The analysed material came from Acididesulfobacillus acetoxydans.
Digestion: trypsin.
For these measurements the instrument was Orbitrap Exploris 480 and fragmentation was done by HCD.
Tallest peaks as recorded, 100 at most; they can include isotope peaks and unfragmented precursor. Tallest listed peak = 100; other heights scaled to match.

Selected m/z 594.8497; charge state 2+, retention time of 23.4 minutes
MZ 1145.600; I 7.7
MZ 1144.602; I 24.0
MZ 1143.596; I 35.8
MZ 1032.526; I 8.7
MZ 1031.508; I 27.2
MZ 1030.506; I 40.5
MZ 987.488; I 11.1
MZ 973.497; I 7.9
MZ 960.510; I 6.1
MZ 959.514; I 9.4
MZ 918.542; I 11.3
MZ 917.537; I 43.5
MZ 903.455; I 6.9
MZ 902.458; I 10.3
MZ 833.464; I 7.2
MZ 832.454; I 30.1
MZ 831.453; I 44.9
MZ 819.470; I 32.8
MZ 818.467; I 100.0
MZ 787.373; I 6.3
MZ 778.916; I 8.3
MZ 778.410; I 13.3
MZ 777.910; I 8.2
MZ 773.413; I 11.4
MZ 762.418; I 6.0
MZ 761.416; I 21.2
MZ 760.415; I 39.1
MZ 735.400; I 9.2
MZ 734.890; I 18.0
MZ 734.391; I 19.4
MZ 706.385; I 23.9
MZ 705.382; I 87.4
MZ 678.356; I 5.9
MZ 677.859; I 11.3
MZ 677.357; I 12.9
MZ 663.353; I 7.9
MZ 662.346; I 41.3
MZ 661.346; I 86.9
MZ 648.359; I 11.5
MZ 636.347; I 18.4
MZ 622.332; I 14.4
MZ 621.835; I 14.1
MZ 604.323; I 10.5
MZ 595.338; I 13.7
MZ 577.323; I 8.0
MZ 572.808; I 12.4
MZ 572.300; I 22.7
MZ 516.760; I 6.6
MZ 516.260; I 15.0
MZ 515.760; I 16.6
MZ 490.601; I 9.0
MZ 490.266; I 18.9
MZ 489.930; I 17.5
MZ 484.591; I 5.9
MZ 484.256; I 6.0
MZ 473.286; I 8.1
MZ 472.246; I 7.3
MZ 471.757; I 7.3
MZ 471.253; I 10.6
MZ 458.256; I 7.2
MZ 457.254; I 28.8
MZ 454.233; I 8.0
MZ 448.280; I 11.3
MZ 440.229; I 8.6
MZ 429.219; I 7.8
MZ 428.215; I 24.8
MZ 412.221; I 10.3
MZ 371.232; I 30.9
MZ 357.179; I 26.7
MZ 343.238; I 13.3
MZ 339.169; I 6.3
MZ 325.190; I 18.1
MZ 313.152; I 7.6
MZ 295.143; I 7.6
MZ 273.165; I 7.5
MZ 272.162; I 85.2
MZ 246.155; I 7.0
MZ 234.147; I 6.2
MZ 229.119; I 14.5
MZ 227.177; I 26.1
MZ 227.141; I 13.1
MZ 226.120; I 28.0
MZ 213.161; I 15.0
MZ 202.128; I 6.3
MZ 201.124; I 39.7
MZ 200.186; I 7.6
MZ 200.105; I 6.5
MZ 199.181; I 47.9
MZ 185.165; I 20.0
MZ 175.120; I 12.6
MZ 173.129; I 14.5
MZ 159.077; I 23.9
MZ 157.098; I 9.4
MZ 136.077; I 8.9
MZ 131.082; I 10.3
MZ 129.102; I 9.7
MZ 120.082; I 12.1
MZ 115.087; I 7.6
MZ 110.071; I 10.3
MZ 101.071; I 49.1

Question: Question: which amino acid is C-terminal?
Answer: Lysine (K).

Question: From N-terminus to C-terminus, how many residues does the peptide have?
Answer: 12 residues long.

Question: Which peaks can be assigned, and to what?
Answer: 129.102: y(1)-H2O+ | 131.082: a(2)+ | 159.077: b(2)+ | 234.147: y(2)+ | 272.162: b(3)+ | 273.165: b(3)+ M+1 | 343.238: a(4)+ | 371.232: b(4)+ | 448.280: y(4)+ | 577.323: y(5)+ | 648.359: y(6)+ | 705.382: y(7)+ | 706.385: y(7)+ M+1 | 818.467: y(8)+ | 819.470: y(8)+ M+1 | 917.537: y(9)+ | 918.542: y(9)+ M+1

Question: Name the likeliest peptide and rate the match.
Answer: SALVIGAETLSK (prob. 99%)
Another precursor seems to contribute: DLQAVGFPNAR, 2+, precursor 594.31. Ions: 175.120: y(1)+ | 229.119: b(2)+ | 357.179: b(3)+ | 428.215: b(4)+ | 457.254: y(4)+ | 604.323: y(5)+ | 661.346: y(6)+ | 760.415: y(7)+ | 831.453: y(8)+ | 959.514: y(9)+